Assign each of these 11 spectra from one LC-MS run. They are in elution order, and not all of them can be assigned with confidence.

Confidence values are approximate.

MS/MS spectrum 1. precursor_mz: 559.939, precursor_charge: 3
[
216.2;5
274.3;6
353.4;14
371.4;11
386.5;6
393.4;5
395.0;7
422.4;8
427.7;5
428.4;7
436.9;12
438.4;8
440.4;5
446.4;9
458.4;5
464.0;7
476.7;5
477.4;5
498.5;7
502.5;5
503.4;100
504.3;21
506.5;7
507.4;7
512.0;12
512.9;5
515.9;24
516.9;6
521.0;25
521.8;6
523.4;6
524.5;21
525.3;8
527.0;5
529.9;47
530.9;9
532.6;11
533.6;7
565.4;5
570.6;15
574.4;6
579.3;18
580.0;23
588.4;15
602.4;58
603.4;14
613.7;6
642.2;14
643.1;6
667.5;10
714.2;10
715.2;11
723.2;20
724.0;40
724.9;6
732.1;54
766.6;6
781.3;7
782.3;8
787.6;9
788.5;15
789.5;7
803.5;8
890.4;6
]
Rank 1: NTEKE[Carbamidomethyl]GSSWVGGIEK, probability 40%; NTEK[Carbamidomethyl]EGSSWVGGIEK, probability 20%; NTE[Carbamidomethyl]KEGSSWVGGIEK, probability 10%; other, probability 30%
Positional isomers that this scan does not fully resolve.
Assigned peaks, assuming the first:
503.4 → y5
602.4 → y6
732.1 → y13^2
529.9 → b9-18^2
504.3 → y5 isotope
788.5 → y7
588.4 → b10^2
436.9 → b8-18^2
667.5 → y12^2
446.4 → y4
438.4 → y8^2
803.5 → b7
789.5 → y7 isotope
395.0 → y7^2
428.4 → y4-18
890.4 → b8
766.6 → b14^2
216.2 → b2

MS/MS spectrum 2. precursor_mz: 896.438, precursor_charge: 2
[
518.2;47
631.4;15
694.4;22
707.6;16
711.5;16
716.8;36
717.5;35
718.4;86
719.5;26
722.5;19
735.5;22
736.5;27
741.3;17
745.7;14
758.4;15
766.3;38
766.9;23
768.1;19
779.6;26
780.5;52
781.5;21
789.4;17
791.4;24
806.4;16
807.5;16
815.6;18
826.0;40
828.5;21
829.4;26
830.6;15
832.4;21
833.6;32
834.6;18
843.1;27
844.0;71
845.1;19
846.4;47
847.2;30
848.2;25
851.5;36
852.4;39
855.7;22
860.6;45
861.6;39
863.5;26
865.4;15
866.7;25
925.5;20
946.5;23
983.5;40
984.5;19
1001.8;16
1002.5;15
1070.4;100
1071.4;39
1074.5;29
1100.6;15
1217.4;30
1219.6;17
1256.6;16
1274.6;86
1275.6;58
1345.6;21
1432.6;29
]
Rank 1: PYVSAGFSHQSLGQTGR, probability 99%
Order not shown by the fragments: P1-Y2, L12-R17
Assigned peaks:
1070.4 → y10
1274.6 → y12
718.4 → y7
1275.6 → y12 isotope
518.2 → y5 or b5
846.4 → y8
983.5 → y9
1071.4 → y10 isotope
766.3 → y15^2
716.8 → y14^2
847.2 → y8 isotope
1217.4 → y11
1074.5 → b10
1432.6 → y14
719.5 → y7 isotope
791.4 → b8-18
946.5 → b9
694.4 → a7
1345.6 → y13
984.5 → y9 isotope
1256.6 → b12-18 or y12-18
631.4 → y6

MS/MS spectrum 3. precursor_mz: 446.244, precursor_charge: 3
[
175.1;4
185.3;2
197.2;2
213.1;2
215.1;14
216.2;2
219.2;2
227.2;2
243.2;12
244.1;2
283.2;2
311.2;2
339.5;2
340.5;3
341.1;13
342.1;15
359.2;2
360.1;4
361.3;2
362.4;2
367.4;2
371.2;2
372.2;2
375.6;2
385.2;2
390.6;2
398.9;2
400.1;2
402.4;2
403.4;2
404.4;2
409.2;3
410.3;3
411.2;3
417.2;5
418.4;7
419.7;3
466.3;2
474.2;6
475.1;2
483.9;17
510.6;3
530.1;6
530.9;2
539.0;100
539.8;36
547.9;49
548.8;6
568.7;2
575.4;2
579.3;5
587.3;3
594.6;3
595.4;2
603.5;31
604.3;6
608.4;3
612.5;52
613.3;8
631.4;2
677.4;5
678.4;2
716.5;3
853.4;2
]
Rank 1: LEQLHELLE[Carbamidomethyl]R, probability 45%; LEQLHE[Carbamidomethyl]LLER, probability 20%; LEQLH[Carbamidomethyl]ELLER, probability 5%; other, probability 30%
Positional isomers that this scan does not fully resolve.
Assigned peaks, assuming the first:
539.0 → y8-18^2
612.5 → y9^2
547.9 → y8^2
483.9 → y7^2
215.1 → a2
243.2 → b2
474.2 → y3
175.1 → y1
716.5 → y5
587.3 → y4
371.2 → b3
375.6 → b6^2
311.2 → b5^2
475.1 → y3 isotope

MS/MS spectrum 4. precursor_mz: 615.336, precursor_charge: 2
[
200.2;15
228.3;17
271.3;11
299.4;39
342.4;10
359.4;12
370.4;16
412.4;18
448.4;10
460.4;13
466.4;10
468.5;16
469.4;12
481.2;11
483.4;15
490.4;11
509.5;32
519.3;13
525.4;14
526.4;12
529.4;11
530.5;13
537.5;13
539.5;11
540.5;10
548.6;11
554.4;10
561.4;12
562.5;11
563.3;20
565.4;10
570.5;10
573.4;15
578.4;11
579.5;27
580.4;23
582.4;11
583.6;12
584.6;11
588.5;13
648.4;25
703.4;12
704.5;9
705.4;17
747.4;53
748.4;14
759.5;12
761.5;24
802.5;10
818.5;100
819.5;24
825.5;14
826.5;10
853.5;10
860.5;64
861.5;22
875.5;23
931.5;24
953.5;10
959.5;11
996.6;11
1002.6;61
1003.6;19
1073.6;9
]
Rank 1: [Carbamidomethyl]-AVALGIEDAVSK, probability 60%; other, probability 40%
Assigned peaks:
818.5 → y8
1002.6 → y10
299.4 → b3
648.4 → y6
761.5 → y7
819.5 → y8 isotope
931.5 → y9
1003.6 → y10 isotope
412.4 → b4
228.3 → b2
200.2 → a2
519.3 → y5
271.3 → a3
582.4 → b6
996.6 → b10
466.4 → y9^2

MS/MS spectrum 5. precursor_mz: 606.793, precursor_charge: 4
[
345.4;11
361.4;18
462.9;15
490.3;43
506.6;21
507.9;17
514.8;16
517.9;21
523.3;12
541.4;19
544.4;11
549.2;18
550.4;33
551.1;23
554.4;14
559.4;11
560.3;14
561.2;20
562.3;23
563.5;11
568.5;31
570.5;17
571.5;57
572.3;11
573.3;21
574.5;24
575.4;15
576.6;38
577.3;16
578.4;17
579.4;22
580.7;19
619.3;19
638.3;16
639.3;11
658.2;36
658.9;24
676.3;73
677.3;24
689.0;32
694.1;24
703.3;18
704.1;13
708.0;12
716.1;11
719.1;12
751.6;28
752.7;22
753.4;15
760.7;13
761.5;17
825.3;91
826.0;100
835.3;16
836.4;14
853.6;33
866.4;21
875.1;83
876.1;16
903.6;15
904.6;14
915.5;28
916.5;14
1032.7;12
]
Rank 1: unknown

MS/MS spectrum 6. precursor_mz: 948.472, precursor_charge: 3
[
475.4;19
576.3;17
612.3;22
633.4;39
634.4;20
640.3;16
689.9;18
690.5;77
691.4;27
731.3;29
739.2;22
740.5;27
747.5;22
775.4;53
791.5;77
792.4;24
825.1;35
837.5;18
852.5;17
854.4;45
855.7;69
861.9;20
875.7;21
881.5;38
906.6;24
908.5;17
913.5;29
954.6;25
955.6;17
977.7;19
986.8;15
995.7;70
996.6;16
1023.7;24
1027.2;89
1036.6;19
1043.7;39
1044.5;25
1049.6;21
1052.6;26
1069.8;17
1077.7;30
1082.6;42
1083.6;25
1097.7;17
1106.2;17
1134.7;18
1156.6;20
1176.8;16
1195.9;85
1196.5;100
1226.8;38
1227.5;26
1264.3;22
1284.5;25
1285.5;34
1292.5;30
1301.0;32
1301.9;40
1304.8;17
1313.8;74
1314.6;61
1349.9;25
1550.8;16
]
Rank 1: [Carbamidomethyl]-GQPVTEANPQANDVAVLQYTGGTTGVAK, probability 20%; GQPVTE[Carbamidomethyl]ANPQANDVAVLQYTGGTTGVAK, probability 10%; other, probability 70%
Positional isomers that this scan does not fully resolve.
Assigned peaks, assuming the first:
1027.2 → b19^2
1195.9 → y12
791.5 → y9
690.5 → y8
1313.8 → b26^2
995.7 → y20^2
775.4 → b15^2
854.4 → b8
1082.6 → y11
633.4 → y7
881.5 → b17^2
1226.8 → b24-18^2
825.1 → b16^2
1301.0 → y26^2
1077.7 → b20^2
691.4 → y8 isotope
1052.6 → y21^2
1083.6 → y11 isotope
954.6 → y10
792.4 → y9 isotope
1264.3 → b25^2
634.4 → y7 isotope
475.4 → y5
1134.7 → b22^2
955.6 → y10 isotope
576.3 → y6
1304.8 → b26-18^2
1106.2 → b21^2

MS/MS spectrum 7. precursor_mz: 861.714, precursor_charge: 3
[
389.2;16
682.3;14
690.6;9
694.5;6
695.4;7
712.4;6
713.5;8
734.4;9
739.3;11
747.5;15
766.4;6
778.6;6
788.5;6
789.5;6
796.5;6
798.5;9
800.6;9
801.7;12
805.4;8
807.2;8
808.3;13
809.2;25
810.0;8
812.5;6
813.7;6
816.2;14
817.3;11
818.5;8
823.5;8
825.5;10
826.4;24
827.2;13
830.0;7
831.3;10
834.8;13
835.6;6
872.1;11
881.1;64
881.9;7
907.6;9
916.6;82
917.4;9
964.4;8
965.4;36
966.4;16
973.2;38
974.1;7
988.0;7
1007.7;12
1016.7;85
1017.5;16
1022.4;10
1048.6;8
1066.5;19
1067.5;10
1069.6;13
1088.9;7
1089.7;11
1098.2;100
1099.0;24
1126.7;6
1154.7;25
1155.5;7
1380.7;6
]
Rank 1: C[Carbamidomethyl]DIYSLAGTNDH[Carbamidomethyl]ITPWPSC[Carbamidomethyl]YR, probability 40%; C[Carbamidomethyl]DIYSLAGTND[Carbamidomethyl]HITPWPSC[Carbamidomethyl]YR, probability 35%; other, probability 25%
Positional isomers that this scan does not fully resolve.
Assigned peaks, assuming the first:
1098.2 → y18^2
1016.7 → y17^2
916.6 → y15^2
881.1 → y14^2
973.2 → y16^2
965.4 → y7
1154.7 → y19^2
1066.5 → y8
966.4 → y7 isotope
389.2 → b3
682.3 → y5
872.1 → y14-18^2
1067.5 → y8 isotope
734.4 → b6-18
907.6 → y15-18^2
805.4 → b7-18
823.5 → b7

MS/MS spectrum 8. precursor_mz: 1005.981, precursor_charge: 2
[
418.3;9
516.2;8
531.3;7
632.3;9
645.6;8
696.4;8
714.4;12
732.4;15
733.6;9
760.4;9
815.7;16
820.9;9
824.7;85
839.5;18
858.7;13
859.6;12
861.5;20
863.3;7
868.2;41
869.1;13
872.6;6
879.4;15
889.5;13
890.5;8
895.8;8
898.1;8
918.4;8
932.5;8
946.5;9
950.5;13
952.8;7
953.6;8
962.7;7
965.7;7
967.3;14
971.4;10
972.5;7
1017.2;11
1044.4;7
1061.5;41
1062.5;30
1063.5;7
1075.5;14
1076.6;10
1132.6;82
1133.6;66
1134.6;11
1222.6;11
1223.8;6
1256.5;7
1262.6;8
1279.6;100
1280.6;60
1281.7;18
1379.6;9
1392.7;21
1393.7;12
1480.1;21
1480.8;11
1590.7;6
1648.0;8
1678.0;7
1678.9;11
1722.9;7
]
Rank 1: FESPASLFAD[Carbamidomethyl]EQTIEAAK, probability 60%; FESPASLFADE[Carbamidomethyl]QTIEAAK, probability 15%; other, probability 25%
Positional isomers that this scan does not fully resolve.
Assigned peaks, assuming the first:
1279.6 → y11
824.7 → y15^2
1132.6 → y10
1133.6 → y10 isotope
1280.6 → y11 isotope
868.2 → y16^2
1061.5 → y9
1062.5 → y9 isotope
1392.7 → y12
861.5 → b8-18
815.7 → y15-18^2
732.4 → b7
879.4 → b8
950.5 → b9
889.5 → y8
1393.7 → y12 isotope
714.4 → b7-18
632.3 → y6
418.3 → y4
1379.6 → b12
760.4 → y7
890.5 → y8 isotope
1262.6 → y11-17
531.3 → y5
1044.4 → y9-17
1722.9 → b15

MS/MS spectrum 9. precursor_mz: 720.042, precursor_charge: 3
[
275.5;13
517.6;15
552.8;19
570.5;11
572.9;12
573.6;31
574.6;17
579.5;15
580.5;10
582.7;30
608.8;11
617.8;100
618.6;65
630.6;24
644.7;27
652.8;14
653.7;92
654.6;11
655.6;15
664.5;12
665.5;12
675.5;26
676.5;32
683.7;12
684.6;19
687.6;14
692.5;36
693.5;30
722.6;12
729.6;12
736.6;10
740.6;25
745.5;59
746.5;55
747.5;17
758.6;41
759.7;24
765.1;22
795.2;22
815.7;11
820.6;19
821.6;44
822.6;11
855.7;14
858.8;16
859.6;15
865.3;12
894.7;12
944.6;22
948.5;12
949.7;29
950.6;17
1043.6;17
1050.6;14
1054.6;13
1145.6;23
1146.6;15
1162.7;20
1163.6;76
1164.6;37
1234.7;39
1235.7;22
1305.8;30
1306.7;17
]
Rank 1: LGTVAQAVDQAC[Carbamidomethyl]E[Carbamidomethyl]GAISAVLK, probability 75%; other, probability 25%
Assigned peaks:
821.6 → b16^2
758.6 → y8
740.6 → b8
630.6 → y6
795.2 → y15^2
765.1 → b15^2
684.6 → y7-17
552.8 → y10^2
517.6 → y5
652.8 → y12^2
855.7 → b9
1054.6 → b11
729.6 → b14^2
722.6 → b8-18
894.7 → y17^2
865.3 → b17^2
570.5 → b6

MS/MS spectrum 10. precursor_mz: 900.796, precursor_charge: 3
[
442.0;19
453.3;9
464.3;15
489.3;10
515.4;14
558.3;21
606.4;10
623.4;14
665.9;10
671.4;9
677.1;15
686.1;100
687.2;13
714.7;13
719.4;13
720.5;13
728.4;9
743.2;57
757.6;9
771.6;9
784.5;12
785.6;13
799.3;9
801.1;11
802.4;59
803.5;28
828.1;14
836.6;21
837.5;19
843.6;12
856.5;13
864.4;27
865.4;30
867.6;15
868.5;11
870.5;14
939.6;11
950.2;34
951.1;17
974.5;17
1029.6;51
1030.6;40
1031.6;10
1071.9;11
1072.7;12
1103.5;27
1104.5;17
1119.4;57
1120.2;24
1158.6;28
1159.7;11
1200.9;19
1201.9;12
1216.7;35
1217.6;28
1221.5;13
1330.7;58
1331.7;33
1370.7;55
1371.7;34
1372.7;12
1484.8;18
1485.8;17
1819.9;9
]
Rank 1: [Carbamidomethyl]-DKYPAGITAEINPDEFPNIQAVLK, probability 45%; D[Carbamidomethyl]KYPAGITAEINPDEFPNIQAVLK, probability 15%; DK[Carbamidomethyl]YPAGITAEINPDEFPNIQAVLK, probability 10%; other, probability 30%
Positional isomers that this scan does not fully resolve.
Assigned peaks, assuming the first:
686.1 → y12^2
802.4 → b7
1330.7 → b12
1119.4 → y21^2
743.2 → y13^2
1370.7 → y12
1029.6 → y9
1030.6 → y9 isotope
1216.7 → b11
950.2 → y17^2
1371.7 → y12 isotope
1331.7 → b12 isotope
803.5 → b7 isotope
1158.6 → y10
1217.6 → b11 isotope
1103.5 → b10
558.3 → y5
836.6 → b15^2
442.0 → y8^2
1200.9 → y22^2
1484.8 → y13
1485.8 → y13 isotope
1104.5 → b10 isotope
974.5 → b9
464.3 → b3
515.4 → y9^2
785.6 → y7
1221.5 → b22^2
714.7 → b13^2
843.6 → y23^3
784.5 → b7-18
1159.7 → y10 isotope
1071.9 → b19^2
665.9 → b12^2
671.4 → y6
799.3 → y14^2

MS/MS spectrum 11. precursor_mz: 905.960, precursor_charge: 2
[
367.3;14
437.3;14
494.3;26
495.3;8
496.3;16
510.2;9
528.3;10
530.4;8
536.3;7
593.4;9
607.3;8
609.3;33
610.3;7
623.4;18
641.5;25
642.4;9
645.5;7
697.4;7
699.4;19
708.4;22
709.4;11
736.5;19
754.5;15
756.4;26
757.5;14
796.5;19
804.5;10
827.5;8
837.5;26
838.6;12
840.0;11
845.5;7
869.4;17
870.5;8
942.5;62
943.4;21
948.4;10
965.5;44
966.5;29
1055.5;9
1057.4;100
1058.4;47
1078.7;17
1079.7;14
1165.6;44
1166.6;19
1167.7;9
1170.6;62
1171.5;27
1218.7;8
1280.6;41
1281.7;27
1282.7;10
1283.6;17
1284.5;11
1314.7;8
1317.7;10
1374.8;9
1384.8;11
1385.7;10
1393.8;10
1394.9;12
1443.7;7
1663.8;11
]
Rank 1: LLAETLLDGEYVFD[Carbamidomethyl]R, probability 70%; other, probability 30%
Assigned peaks:
1057.4 → y8
942.5 → y7
1170.6 → y9
1058.4 → y8 isotope
1171.5 → y9 isotope
494.3 → y3
756.4 → y5
641.5 → b6
943.4 → y7 isotope
736.5 → b7-18
623.4 → b6-18
1283.6 → y10
869.4 → b8
754.5 → b7
757.5 → y5 isotope
1284.5 → y10 isotope
1384.8 → y11
1317.7 → b12
528.3 → b5
1385.7 → y11 isotope
593.4 → y4
642.4 → b6 isotope
1055.5 → b10
870.5 → b8 isotope
1218.7 → b11
495.3 → y3 isotope

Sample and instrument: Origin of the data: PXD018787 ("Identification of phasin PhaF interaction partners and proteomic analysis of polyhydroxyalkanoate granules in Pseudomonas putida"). The sample analysed here came from Pseudomonas putida KT2440. The study identifies proteins interacting with the PHA granule phasin PhaF in Pseudomonas putida KT2440 by His6-PhaF pull-down compared with no-bait controls on Ni-Sepharose. Separately, the PHA granule-associated proteome was determined using granules isolated by glycerol or sucrose gradient methods from cells grown under nitrogen-limited, PHA-accumulating conditions. Digest: trypsin. For these measurements the instrument was LTQ Orbitrap Velos and fragmentation was done by CID. Fragment masses are of low resolution, good to about 0.5 m/z.